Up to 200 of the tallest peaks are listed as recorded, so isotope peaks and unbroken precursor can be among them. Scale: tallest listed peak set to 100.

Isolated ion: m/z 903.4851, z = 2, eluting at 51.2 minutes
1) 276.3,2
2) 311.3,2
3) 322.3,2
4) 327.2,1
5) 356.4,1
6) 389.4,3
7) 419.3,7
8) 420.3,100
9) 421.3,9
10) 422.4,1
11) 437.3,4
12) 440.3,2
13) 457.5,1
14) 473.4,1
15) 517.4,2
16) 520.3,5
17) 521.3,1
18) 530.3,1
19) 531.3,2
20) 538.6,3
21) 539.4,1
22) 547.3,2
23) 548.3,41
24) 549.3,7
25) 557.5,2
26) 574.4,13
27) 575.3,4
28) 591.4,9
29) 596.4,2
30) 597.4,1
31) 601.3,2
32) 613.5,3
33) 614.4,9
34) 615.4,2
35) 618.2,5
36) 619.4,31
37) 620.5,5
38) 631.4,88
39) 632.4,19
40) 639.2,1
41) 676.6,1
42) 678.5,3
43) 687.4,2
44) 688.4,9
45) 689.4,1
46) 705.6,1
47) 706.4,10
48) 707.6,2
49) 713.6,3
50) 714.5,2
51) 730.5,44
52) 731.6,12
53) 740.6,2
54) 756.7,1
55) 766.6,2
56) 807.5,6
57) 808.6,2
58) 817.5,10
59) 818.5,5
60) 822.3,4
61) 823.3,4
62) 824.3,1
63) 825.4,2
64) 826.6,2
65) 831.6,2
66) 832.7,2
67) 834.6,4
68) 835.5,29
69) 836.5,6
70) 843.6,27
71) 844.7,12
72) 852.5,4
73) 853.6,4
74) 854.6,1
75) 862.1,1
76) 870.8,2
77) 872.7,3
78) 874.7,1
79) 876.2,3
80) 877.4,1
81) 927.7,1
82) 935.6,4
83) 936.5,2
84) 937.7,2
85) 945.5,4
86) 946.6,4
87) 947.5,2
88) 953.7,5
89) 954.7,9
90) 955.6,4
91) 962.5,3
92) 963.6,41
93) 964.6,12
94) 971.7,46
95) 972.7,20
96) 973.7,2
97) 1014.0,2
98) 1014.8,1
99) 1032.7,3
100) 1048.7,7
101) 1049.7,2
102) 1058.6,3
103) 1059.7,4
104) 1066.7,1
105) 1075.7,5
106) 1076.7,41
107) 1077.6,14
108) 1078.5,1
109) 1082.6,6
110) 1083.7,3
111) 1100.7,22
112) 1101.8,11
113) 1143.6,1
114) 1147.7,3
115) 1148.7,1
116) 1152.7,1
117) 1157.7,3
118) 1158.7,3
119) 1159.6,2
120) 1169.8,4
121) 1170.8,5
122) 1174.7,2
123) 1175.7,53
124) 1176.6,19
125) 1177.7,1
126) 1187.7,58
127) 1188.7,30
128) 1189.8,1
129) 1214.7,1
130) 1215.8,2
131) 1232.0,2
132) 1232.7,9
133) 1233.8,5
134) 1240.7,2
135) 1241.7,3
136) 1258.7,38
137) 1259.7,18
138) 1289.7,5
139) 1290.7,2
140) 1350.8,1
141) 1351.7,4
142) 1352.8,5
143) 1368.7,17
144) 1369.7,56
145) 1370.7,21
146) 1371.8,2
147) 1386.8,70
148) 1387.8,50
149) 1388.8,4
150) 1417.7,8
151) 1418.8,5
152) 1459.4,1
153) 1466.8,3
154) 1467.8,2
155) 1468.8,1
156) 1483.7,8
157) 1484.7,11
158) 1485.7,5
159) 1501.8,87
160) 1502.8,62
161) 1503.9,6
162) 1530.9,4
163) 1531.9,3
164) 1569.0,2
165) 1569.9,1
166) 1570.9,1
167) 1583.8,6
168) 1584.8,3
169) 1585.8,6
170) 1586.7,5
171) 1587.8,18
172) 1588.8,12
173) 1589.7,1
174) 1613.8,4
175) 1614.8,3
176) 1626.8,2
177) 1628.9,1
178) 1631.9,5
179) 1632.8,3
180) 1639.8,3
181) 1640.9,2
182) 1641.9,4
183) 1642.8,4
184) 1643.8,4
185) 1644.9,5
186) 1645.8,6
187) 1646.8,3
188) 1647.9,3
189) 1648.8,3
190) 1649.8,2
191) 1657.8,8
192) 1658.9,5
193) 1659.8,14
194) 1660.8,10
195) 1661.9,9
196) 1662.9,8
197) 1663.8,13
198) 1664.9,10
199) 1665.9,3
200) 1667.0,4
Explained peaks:
y2 +TR: 276.3
y3 +L: 389.4
y5 +GQ: 574.4
y6 +G: 631.4
y7 +V: 730.5
y8 +L: 843.6
y9 +Q: 971.7
y10 +E: 1100.7
y11 +S: 1187.7
y12 +A: 1258.7
y13 +Q: 1386.8
b1 +[iTRAQ8plex]-D: 420.3
b2 +Q: 548.3
b3 +A: 619.4
b4 +S: 706.4
b5 +E: 835.5
b6 +Q: 963.6
b7 +L: 1076.7
b8 +V: 1175.7
b9 +G: 1232.7
b10 +G: 1289.7
b11 +Q: 1417.7
b12 +L: 1530.9
b13 +T: 1631.9
y6-H2O: 613.5
y6-NH3: 614.4
y9-NH3: 954.7
y10-H2O: 1082.6
y11-H2O: 1169.8
y12-NH3: 1241.7
y13-H2O: 1368.7
y13-NH3: 1369.7
b4-H2O: 688.4
b5-H2O: 817.5
b6-H2O: 945.5
b6-NH3: 946.6
b7-H2O: 1058.6
b7-NH3: 1059.7
b8-H2O: 1157.7
b8-NH3: 1158.7
a2: 520.3
a3: 591.4
a5: 807.5
a6: 935.6
a8: 1147.7
b1 isotope: 421.3
b2 isotope: 549.3
y5 isotope: 575.3
y6-NH3 isotope: 615.4
b3 isotope: 620.5
y6 isotope: 632.4
b4 isotope: 707.6
y7 isotope: 731.6
b5 isotope: 836.5
y8 isotope: 844.7
b6-NH3 isotope: 947.5
y9-NH3 isotope: 955.6
b6 isotope: 964.6
y9 isotope: 972.7
b7 isotope: 1077.6
y10 isotope: 1101.8
b8-NH3 isotope: 1159.6
b8 isotope: 1176.6
y11 isotope: 1188.7
b9 isotope: 1233.8
y12 isotope: 1259.7
b10 isotope: 1290.7
y13-NH3 isotope: 1370.7
y13 isotope: 1387.8
b11 isotope: 1418.8
b12 isotope: 1531.9
b13 isotope: 1632.8
Proposed peptides:
#1 [iTRAQ8plex]-DQASEQLVGGQLTR | 99%
Source protein: Mannosyl-oligosaccharide glucosidase (Mogs, O88941); Observed mass: 1804.956 Da; Order not fixed by the main ion series: none

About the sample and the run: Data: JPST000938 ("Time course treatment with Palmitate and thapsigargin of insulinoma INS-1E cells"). Species of origin: Rattus rattus. Proteolysis was carried out with trypsin. The instrument was LTQ Orbitrap Velos, and the fragmentation method was CID. Fragment tolerance: 0.5 m/z.